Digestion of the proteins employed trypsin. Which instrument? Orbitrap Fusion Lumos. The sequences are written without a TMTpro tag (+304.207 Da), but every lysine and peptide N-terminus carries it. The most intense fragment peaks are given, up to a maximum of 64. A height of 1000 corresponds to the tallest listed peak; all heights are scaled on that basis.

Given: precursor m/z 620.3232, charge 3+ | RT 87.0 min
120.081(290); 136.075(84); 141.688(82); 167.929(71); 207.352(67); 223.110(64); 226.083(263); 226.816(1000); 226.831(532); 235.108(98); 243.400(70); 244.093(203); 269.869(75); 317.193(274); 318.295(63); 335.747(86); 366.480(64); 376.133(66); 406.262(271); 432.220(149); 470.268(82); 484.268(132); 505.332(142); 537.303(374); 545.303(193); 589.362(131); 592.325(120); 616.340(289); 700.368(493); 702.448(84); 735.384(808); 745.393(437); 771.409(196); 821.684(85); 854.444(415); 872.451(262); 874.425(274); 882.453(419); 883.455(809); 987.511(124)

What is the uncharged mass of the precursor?
1857.948 Da, calculated as (m/z − 1.00728) × 3.

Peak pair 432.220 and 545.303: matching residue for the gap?
Gap 113.083: leucine or isoleucine (L/I), residue mass 113.084.

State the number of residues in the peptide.
Number of residues: 14.

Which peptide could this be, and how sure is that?
TMYATLEEAIDAAR
Assignment confidence: 99%

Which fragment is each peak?
b3 (700.37), y7 (745.39), b5-H2O (854.44), b2 (537.30), y6 (616.34), y8 (874.43), y3 (317.19), b1 (406.26), b5 (872.45), b4 (771.41), y5 (545.30), y4 (432.22), y9 (987.51), Y immonium (136.08)

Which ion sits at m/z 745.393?
The annotation at m/z 745.393 is y7, which stands for the last 7 residues (EAIDAAR), charge 1+.